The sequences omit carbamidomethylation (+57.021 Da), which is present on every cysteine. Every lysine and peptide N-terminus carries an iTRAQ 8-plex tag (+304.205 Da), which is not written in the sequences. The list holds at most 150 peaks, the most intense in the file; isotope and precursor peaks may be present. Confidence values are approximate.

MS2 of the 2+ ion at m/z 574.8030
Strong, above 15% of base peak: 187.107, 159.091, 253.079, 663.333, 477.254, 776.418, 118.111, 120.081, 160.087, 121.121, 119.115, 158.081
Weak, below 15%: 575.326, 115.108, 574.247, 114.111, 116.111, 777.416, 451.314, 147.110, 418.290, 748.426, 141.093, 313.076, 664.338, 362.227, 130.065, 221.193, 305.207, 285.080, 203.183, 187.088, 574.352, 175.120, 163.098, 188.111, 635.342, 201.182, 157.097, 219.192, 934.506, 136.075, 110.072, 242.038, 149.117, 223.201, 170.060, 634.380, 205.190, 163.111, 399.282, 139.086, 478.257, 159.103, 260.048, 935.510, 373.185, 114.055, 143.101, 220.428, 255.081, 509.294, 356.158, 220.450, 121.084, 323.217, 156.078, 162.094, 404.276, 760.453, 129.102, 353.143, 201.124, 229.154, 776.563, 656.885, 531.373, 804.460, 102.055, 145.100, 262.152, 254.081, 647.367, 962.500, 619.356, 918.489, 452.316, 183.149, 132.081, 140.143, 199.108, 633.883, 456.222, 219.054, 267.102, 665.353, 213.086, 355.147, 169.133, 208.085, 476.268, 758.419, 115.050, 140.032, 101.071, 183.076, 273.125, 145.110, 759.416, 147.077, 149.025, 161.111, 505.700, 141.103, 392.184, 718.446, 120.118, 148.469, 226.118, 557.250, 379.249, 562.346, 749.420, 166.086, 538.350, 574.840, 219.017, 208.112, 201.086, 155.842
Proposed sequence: GDWLWPA [0.85]
Modified residues: only the fixed ones | Molecular formula: C49[13C]7H77N12[15N]O13 | Monoisotopic mass: 1147.5969 Da | Error: -4.7 ppm | Backbone bonds with an ion: 5 of 6 | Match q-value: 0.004 | Observed mass: 1147.591 Da
Peak identities: 114.111 [reporter], 115.108 [reporter], 116.111 [reporter], 118.111 [reporter], 119.115 [reporter], 120.118 [reporter], 121.121 [reporter], 159.091 [imm(W)], 187.107 [y2], 188.111 [y2 M+1], 305.207 [intact tag], 362.227 [b1], 373.185 [y3], 477.254 [b2], 478.257 [b2 M+1], 635.342 [a3], 663.333 [b3], 664.338 [b3 M+1], 748.426 [a4], 758.419 [b4-H2O], 759.416 [b4-H2O M+1], 776.418 [b4], 777.416 [b4 M+1], 934.506 [a5], 935.510 [a5 M+1], 962.500 [b5]

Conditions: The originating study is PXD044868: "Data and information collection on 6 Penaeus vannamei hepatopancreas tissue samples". The sample was taken from Penaeus vannamei. Conditions of this sample: material: hepatopancreas; treatment: white spot syndrome virus infection; time: 12 h post infection. Protease for the digest: trypsin. For these measurements the instrument was Q Exactive HF.